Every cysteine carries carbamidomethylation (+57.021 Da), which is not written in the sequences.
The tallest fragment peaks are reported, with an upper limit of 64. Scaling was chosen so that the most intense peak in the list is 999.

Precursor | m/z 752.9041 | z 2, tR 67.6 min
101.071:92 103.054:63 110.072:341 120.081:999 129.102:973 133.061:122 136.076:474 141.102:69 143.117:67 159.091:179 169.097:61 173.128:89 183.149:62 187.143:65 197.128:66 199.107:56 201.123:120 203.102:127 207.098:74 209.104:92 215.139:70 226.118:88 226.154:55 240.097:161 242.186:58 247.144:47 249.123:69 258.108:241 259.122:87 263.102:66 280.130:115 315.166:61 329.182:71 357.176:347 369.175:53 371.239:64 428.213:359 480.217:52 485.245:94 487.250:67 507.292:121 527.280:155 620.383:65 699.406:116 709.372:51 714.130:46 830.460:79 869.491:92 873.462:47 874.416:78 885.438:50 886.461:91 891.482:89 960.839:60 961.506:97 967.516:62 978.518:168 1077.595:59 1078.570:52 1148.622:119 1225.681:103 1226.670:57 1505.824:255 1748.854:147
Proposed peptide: [Acetyl]-ASGVAVSDGVIKVFN
Reliability: 99%
Modified residues: acetylation on the N-terminus; Chemical formula: C67H109N17O22; Theoretical neutral mass: 1503.7933 Da; Intensity explained: 41%; Bonds covered: 9 of 14; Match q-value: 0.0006; Protein: Cofilin-1 (Cfl1, P18760); Species: Mus musculus; Precursor neutral mass: 1503.794 Da
Fragment assignments: {"y(1)": 133.061, "y(2)": 280.130, "y(4)": 507.292, "y(5)": 620.383, "y(8)": 891.482, "y(9)": 978.518, "y(10)": 1077.595, "y(11)": 1148.622, "b(3)": 258.108, "b(4)": 357.176, "b(5)": 428.213, "b(6)": 527.280, "b(10)": 885.438, "b(13)": 1225.681, "y(2)-NH3": 263.102, "y(9)-NH3": 961.506, "b(3)-H2O": 240.097, "a(4)": 329.182, "int. SGVA": 315.166, "F immonium": 120.081}

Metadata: The specimen is from Mus musculus. Digestion enzyme: none used. Spectra were acquired on Q Exactive.